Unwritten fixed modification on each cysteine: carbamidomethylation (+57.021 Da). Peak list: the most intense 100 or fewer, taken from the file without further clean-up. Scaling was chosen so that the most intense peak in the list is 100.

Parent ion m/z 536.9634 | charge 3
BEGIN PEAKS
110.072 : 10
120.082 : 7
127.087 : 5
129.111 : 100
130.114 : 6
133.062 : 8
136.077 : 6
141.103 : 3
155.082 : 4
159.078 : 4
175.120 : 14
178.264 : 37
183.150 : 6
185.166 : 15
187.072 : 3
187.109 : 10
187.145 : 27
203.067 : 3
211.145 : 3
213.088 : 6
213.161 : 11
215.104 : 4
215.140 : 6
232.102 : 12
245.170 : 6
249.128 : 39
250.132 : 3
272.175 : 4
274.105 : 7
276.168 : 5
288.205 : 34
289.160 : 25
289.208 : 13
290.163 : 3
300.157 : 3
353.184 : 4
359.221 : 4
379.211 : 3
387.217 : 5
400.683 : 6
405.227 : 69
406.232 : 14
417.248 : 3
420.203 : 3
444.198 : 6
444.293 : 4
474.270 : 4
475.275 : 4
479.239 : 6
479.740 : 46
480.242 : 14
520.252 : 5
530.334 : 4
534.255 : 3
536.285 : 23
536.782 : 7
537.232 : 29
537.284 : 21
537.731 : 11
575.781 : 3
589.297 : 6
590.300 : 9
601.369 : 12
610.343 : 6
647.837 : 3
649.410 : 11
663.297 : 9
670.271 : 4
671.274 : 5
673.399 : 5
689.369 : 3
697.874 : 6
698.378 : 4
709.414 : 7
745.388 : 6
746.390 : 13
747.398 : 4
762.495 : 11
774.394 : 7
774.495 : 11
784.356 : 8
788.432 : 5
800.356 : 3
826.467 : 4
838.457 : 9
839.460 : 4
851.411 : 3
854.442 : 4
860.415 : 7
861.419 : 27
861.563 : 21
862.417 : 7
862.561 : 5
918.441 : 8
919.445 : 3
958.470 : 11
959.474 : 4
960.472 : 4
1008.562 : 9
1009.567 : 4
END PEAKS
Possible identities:
#1 TLSDALGLEVAINHR	90%
Mods: none; Formula: C69H117N21O23; Explained intensity: 10%; Bonds covered: 6 of 14; Residues the ladder does not order: T1-L2, S3-L6, G7-L8, A11-H14
Annotated peaks: a2 187.15, y1 175.12, imm. H 110.07, y7 838.46, y9 1008.56, y6 709.41, b2 215.14, y13++ 697.87, y5 610.34, y9 M+1 1009.57, y7 M+1 839.46, y13++ M+1 698.38, y13-NH3++ 689.37

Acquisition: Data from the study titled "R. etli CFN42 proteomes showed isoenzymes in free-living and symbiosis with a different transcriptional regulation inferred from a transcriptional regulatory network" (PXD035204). This one is from Rhizobium etli CFN 42. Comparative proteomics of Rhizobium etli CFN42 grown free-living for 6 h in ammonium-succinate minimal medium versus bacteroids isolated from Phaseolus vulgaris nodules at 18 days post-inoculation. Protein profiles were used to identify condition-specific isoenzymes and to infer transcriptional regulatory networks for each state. The sample: strain: CFN42; material: bacteroids from root nodules; setting: symbiosis with Phaseolus vulgaris; time: 18 days post-inoculation. Proteins were proteolysed with trypsin. The peptide ions were fragmented by HCD; the mass spectrometer was LTQ.